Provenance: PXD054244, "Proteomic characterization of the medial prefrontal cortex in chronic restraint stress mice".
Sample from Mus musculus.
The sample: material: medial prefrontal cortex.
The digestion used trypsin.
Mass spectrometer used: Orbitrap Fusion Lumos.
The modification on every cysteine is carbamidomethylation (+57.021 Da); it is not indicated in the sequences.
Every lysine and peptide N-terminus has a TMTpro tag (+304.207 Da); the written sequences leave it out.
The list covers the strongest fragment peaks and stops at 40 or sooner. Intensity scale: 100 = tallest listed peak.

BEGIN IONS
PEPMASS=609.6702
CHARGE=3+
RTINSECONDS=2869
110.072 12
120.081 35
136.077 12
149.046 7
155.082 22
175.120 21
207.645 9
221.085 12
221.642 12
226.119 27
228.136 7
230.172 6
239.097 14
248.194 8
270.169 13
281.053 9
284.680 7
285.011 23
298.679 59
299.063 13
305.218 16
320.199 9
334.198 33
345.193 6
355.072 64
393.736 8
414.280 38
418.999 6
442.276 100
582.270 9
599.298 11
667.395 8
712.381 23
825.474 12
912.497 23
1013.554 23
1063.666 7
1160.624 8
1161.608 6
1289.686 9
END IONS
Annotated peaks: 175.120 is y1 +R, 599.298 is y4 +NFY, 712.381 is y5 +L, 825.474 is y6 +I, 912.497 is y7 +S, 1013.554 is y8 +T, 1160.624 is y9 +F, 442.276 is b1 +H, 221.642 is b1 2+, 270.169 is b2 2+ +P, 298.679 is b3 2+ +G, 667.395 is b4 +A, 334.198 is b4 2+, 582.270 is y4-NH3, 414.280 is a1, 155.082 is internal PG, 226.119 is internal PGA, 228.136 is internal LN, 110.072 is immonium H, 120.081 is immonium F, 136.077 is immonium Y, 305.218 is whole tag
ID: HPGAFTSILNFYR
Chance of being right: 0.99
Close rivals: none in contention
Molecular formula: C80[13C]7H128N20[15N]2O21; Calculated mass: 1825.9800 Da; Precursor mass error: +4.8 ppm; Matched intensity: 70%; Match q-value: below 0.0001